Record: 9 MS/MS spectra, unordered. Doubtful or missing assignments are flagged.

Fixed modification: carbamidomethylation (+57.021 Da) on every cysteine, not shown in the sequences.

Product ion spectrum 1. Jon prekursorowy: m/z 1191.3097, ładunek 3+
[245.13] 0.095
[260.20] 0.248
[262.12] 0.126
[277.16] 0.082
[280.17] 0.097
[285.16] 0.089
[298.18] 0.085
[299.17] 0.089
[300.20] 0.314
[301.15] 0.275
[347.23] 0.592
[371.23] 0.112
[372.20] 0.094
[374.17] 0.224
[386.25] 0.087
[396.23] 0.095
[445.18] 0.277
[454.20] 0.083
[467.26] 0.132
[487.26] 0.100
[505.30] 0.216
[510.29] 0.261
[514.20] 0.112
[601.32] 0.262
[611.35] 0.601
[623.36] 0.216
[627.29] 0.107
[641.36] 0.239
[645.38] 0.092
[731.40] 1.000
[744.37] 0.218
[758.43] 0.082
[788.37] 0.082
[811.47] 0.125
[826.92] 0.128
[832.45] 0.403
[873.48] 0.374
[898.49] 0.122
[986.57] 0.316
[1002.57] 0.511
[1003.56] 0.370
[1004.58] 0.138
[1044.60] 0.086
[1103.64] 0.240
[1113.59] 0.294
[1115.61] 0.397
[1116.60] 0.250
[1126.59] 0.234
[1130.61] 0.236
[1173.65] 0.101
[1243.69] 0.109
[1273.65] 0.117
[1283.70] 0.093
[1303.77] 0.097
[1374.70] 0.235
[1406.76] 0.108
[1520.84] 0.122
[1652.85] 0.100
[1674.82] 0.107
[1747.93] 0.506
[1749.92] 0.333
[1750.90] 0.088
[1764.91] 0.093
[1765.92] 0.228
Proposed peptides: no reliable match
Measured neutral mass: 3570.907 Da

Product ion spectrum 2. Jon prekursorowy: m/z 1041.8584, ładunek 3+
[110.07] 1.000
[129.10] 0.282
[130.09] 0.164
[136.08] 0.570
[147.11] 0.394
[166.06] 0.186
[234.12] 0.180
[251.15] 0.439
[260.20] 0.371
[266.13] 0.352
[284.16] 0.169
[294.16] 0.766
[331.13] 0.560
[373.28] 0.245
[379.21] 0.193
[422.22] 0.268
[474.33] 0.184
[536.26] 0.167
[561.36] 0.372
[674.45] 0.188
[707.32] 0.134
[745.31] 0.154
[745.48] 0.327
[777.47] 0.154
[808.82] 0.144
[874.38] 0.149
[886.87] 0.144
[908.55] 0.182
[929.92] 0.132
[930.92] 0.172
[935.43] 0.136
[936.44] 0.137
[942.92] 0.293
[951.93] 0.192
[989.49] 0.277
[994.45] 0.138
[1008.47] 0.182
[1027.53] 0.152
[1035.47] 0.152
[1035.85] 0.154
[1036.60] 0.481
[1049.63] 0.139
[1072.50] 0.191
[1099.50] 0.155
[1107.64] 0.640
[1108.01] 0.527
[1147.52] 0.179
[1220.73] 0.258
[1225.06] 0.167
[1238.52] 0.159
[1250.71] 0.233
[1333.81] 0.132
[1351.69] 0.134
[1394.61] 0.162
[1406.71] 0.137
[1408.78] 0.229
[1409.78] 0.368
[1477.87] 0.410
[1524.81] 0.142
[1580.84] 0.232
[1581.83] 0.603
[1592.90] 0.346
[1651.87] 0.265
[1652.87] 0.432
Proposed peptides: unknown
Measured neutral mass: 3122.553 Da

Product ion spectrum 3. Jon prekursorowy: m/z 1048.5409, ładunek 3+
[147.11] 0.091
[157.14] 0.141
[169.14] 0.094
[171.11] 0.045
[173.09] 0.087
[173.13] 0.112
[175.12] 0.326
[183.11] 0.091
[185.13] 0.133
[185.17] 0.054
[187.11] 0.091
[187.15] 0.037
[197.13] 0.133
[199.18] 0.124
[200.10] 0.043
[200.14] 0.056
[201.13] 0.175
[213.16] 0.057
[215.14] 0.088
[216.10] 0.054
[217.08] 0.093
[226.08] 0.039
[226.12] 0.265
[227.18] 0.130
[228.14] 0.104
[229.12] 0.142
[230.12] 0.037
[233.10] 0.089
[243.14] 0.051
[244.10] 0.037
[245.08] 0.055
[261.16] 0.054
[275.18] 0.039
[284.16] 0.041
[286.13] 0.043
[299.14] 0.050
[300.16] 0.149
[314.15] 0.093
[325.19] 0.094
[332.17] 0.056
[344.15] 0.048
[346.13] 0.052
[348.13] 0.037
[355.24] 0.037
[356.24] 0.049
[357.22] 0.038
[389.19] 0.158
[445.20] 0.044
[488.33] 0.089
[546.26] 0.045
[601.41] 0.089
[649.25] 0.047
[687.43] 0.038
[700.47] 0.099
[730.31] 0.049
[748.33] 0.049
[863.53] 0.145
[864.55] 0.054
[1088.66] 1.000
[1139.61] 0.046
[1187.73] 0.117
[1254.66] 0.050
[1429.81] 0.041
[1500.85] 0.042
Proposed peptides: not identified
Measured neutral mass: 3142.601 Da

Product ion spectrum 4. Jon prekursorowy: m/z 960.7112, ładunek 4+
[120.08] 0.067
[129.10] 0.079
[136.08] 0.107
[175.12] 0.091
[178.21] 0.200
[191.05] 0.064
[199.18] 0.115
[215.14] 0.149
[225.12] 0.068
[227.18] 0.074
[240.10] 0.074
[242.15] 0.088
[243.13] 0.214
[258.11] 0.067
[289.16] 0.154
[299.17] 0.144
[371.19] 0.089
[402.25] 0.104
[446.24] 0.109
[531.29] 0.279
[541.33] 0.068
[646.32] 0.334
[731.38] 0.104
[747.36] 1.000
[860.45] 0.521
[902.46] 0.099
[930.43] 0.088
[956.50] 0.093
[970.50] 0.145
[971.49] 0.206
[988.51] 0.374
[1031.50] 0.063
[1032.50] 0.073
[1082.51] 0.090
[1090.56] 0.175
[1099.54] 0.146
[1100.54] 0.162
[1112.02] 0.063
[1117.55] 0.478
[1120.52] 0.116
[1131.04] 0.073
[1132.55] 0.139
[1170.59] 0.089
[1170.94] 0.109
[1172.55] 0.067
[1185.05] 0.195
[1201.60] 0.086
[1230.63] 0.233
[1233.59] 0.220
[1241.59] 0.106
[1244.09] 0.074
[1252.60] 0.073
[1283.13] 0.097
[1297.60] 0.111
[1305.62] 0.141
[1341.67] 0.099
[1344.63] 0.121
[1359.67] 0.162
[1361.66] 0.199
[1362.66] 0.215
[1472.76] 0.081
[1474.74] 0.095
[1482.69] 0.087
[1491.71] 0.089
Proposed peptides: not identified
Measured neutral mass: 3838.816 Da

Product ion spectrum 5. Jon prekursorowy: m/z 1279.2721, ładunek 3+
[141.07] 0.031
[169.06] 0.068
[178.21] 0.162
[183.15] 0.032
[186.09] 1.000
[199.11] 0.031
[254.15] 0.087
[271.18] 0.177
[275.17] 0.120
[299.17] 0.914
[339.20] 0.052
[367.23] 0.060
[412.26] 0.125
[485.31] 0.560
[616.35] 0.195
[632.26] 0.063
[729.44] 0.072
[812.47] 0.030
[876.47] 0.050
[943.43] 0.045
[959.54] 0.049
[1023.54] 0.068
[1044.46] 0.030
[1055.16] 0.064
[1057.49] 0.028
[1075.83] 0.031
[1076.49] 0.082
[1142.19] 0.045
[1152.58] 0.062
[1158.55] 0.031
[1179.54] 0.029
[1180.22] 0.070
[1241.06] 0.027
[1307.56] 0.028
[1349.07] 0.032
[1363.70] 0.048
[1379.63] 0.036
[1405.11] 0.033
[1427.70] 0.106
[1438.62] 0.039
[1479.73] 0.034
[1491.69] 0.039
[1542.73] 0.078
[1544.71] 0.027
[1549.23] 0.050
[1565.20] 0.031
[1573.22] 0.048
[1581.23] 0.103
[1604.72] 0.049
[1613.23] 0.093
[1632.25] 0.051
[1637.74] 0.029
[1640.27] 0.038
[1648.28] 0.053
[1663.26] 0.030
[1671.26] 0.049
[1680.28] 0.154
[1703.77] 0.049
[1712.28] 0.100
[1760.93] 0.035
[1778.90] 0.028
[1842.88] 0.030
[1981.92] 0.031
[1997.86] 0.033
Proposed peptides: unidentified
Measured neutral mass: 3834.794 Da

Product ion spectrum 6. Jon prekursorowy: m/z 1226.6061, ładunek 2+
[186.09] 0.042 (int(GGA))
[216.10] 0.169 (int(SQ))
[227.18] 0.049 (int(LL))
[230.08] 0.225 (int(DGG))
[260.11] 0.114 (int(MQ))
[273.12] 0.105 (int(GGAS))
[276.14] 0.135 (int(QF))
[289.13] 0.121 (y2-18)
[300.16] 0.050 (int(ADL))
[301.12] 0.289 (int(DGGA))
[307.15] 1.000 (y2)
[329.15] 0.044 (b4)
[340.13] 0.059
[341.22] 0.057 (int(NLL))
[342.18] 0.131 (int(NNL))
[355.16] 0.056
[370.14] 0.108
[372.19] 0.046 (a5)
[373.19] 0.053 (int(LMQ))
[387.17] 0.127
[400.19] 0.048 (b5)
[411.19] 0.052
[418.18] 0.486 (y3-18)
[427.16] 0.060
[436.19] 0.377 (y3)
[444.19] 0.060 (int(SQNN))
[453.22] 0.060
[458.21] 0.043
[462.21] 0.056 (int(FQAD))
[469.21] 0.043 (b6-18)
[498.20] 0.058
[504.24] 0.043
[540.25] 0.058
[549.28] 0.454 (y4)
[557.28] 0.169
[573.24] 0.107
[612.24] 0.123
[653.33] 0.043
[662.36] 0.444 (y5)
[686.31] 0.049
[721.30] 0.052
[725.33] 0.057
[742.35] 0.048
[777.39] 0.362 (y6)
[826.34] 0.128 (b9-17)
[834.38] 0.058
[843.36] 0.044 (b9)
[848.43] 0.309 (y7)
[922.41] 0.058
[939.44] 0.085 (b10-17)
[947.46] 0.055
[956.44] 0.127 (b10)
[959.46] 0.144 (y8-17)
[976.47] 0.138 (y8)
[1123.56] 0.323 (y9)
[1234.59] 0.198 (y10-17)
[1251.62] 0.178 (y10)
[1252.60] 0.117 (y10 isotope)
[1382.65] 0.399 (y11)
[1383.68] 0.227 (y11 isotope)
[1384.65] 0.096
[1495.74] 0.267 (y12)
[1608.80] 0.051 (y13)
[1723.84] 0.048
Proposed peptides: {"VDGGASQNNLLMQFQADLLECK picked at isotope +1": 0.99}
Measured neutral mass: 2451.198 Da (M+1 peak)

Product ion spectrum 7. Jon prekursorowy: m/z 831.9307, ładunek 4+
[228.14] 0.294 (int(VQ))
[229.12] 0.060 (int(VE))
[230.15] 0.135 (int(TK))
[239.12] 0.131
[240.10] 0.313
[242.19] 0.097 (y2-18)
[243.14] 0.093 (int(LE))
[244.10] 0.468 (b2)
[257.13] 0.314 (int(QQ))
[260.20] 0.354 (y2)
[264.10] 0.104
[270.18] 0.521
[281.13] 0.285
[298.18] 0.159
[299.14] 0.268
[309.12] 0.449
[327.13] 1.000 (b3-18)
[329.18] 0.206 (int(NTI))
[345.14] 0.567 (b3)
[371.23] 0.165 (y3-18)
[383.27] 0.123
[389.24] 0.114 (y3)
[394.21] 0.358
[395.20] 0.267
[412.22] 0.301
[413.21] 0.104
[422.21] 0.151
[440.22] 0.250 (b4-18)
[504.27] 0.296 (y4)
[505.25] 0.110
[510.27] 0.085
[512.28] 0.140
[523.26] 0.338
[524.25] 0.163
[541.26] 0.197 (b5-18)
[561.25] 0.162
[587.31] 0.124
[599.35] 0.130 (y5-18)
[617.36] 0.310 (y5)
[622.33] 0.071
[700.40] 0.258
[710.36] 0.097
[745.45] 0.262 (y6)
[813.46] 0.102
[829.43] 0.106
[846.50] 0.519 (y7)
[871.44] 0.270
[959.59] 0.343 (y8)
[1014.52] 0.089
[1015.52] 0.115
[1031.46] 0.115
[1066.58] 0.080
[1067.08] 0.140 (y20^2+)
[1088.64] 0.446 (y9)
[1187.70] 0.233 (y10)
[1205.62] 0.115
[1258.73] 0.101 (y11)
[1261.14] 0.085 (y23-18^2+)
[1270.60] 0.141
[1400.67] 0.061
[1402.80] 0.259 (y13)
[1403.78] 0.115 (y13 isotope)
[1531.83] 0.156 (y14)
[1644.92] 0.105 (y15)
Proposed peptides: {"ENTITVQQYDSN[Deamidated]GTKLEGSAVEITKLDEIK": 0.45, "ENTITVQQYDSNGTKLEGSAVEITKLDEIK picked at isotope +1": 0.35, "ENTITVQQ[Deamidated]YDSNGTKLEGSAVEITKLDEIK": 0.10, "ENTITVQ[Deamidated]QYDSNGTKLEGSAVEITKLDEIK": 0.10}
Measured neutral mass: 3323.694 Da

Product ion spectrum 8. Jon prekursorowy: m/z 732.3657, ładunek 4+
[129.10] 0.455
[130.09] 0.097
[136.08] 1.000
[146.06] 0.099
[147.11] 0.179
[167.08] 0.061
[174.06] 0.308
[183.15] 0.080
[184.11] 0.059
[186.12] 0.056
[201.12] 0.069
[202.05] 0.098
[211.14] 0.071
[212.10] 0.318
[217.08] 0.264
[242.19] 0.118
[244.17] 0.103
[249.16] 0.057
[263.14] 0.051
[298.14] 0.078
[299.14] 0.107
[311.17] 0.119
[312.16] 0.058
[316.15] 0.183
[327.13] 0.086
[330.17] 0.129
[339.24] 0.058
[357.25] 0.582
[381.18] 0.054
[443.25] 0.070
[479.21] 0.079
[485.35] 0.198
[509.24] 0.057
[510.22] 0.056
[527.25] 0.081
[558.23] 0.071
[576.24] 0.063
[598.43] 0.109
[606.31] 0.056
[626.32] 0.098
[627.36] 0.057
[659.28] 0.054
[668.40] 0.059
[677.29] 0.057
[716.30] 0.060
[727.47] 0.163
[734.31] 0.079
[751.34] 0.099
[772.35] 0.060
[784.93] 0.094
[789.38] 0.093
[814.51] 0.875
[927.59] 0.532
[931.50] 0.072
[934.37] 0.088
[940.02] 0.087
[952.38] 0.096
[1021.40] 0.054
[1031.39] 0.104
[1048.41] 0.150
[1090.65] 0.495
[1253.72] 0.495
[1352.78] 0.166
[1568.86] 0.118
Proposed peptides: unknown
Measured neutral mass: 2925.434 Da

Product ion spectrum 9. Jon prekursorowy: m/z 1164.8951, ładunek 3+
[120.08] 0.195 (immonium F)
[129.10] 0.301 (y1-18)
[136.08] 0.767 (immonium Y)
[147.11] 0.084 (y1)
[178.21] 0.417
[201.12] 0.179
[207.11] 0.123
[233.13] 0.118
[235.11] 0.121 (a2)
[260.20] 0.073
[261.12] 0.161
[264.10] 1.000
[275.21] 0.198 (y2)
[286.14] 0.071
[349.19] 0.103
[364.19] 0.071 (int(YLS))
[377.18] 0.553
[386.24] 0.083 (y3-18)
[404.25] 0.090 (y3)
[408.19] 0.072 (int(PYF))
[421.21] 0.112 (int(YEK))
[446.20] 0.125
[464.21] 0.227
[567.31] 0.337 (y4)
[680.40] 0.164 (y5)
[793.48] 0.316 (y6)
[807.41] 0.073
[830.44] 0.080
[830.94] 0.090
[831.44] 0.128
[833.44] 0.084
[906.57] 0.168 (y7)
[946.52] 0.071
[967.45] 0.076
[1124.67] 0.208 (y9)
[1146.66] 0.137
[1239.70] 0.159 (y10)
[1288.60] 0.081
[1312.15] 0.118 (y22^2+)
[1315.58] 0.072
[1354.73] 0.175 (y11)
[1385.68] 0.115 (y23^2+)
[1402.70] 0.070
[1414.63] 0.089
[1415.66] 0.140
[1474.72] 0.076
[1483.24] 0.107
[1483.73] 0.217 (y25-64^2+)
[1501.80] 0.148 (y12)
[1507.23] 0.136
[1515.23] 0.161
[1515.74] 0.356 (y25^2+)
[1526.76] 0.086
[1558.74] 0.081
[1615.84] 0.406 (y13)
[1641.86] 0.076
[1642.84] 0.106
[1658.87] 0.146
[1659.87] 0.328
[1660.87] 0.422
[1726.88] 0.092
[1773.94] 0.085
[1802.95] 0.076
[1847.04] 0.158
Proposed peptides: {"[Acetyl]-GYLSPYFSTN[Deamidated]KENM[Oxidation]SVNFDDAFILIYEKK": 0.40, "[Acetyl]-GYLSPYFSTNKEN[Deamidated]M[Oxidation]SVNFDDAFILIYEKK": 0.40, "[Acetyl]-GYLSPYFSTNKENM[Oxidation]SVNFDDAFILIYEKK picked at isotope +1": 0.10, "[Acetyl]-GYLSPYFSTNKENM[Oxidation]SVN[Deamidated]FDDAFILIYEKK": 0.10}
Measured neutral mass: 3491.663 Da

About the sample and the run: The sample material stems from Borreliella burgdorferi.